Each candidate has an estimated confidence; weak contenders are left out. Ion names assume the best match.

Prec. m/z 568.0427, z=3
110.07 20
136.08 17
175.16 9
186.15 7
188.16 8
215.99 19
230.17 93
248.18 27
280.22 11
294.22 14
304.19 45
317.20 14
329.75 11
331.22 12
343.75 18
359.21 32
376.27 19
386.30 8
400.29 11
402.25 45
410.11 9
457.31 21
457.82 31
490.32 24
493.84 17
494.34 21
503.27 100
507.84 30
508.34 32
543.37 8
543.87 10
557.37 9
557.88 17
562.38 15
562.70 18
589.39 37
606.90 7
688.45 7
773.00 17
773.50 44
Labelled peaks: {"376.27": "y1 +K(tmt)", "490.32": "y2 +N", "589.39": "y3 +V", "688.45": "y4 +V", "294.22": "b1++ +(tmt)-K(tmt)", "343.75": "b2++ +V", "400.29": "b3++ +L", "457.31": "b4++ +N", "507.84": "b5++ +T", "557.37": "b6++ +V", "606.90": "b7++ +V", "230.17": "whole tag", "508.34": "b5++ 13C"}
Peptide candidates:
1) (tmt)-K(tmt)VLNTVVNK(tmt), confident, 99%
Chemical formula: C69[13C]12H143N16[15N]3O19; Calculated monoisotopic mass: 1701.1121 Da; Precursor mass error: -3.4 ppm; Intensity explained: 35%; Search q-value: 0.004; Organism: Homo sapiens; Precursor neutral mass: 1701.106 Da; Order taken from the database: none

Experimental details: The biological source of the sample is Homo sapiens. Conditions of this sample: strain: IPC-298; material: melanoma cells. Protease: trypsin. Instrument and fragmentation method: Orbitrap Exploris 480, HCD.